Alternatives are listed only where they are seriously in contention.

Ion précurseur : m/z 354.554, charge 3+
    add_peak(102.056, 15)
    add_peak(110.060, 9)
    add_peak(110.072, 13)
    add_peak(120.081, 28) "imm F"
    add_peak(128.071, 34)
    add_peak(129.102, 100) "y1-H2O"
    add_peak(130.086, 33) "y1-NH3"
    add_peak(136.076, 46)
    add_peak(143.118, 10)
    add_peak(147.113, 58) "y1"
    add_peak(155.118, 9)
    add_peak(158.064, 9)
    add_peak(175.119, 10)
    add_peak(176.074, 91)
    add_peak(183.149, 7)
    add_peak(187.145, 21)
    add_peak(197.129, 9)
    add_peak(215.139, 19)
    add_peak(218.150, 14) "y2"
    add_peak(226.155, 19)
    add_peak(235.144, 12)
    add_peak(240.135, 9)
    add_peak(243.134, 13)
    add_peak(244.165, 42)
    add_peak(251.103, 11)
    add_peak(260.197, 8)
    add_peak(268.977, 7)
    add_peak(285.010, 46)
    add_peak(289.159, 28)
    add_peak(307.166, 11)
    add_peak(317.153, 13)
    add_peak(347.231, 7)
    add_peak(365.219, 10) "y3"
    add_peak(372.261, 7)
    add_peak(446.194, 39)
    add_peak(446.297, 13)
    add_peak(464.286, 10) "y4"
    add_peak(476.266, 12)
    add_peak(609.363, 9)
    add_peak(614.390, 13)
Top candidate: TQRVLVFAK
Est. probability: 0.99
Next best: none in contention
Mods: none; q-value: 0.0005; Neutral mass: 1060.640 Da; Order not fixed by the main ion series: T1-L5

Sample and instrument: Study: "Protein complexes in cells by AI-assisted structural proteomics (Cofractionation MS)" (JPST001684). Sample origin: Bacillus subtilis subsp. subtilis str. 168. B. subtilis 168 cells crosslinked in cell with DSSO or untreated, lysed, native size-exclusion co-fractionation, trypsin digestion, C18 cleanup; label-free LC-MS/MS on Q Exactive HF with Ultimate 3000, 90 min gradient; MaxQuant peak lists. Sample conditions: strain: 168. Protease for the digest: trypsin.